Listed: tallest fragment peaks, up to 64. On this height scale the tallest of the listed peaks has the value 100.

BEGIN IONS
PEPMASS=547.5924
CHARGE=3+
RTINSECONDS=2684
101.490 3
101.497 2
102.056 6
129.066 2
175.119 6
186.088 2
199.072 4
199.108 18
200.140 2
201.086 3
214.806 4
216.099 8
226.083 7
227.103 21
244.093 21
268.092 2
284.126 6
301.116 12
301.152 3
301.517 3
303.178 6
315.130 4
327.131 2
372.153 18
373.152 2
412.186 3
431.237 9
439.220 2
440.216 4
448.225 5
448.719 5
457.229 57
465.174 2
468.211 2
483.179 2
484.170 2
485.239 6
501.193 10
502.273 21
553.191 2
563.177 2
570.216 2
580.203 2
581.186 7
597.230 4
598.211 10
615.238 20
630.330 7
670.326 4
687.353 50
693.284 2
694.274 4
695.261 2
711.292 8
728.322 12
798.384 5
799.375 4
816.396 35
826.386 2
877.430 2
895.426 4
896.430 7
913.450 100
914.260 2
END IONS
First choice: NEGAENIPEGQAQQR
Estimated probability: 0.99
Modifications: none
Mass error: +0.2 ppm
Cleavages seen: 13 of 14
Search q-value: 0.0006
Protein: Y-box-binding protein 1 (YBX1, Q06066)
Protein's organism: Gallus gallus
Marked peaks:
- 102.06: immonium E
- 129.07: int. GA
- 175.12: y1
- 186.09: int. GQ
- 199.11: int. PE-28
- 201.09: int. AE
- 216.10: a2
- 226.08: b2-18
- 227.10: int. PE
- 244.09: b2
- 284.13: int. PEG
- 301.12: b3
- 303.18: y2
- 315.13: int. AEN
- 372.15: b4
- 412.19: int. PEGQ
- 431.24: y3
- 448.23: y8-18^2+
- 448.72: y8-17^2+
- 457.23: y8^2+
- 483.18: b5-18
- 484.17: b5-17
- 501.19: b5
- 502.27: y4
- 597.23: b6-18
- 598.21: b6-17
- 615.24: b6
- 630.33: y5
- 670.33: y6-17
- 687.35: y6
- 711.29: b7-17
- 728.32: b7
- 798.38: y7-18
- 799.38: y7-17
- 816.40: y7
- 896.43: y8-17
- 913.45: y8

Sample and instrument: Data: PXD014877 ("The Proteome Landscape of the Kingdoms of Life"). The protein sample was treated with trypsin for digestion. Recorded with HCD fragmentation (instrument: Q Exactive).